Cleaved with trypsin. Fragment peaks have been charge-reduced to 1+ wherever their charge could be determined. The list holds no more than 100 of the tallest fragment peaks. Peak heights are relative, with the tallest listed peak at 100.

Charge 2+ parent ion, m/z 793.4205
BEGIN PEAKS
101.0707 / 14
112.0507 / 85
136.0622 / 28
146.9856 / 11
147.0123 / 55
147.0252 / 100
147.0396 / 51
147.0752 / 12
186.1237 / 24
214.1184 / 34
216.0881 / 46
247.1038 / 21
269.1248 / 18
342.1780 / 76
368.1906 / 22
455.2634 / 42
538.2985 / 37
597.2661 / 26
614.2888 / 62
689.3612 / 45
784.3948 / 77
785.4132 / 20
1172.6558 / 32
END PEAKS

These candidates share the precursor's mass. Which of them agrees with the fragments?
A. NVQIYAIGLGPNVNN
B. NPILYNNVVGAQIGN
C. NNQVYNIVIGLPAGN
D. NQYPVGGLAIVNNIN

Which one? A, NVQIYAIGLGPNVNN.

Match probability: 99%
Identified fragments: 784.3948 y8, 342.1780 b3, 614.2888 y6, 689.3612 b6, 455.2634 b4, 214.1184 b2, 597.2661 y6-17, 186.1237 a2, 368.1906 GPNV internal, 247.1038 y2, 785.4132 b7-17, 269.1248 GPN internal, 101.0707 immonium Q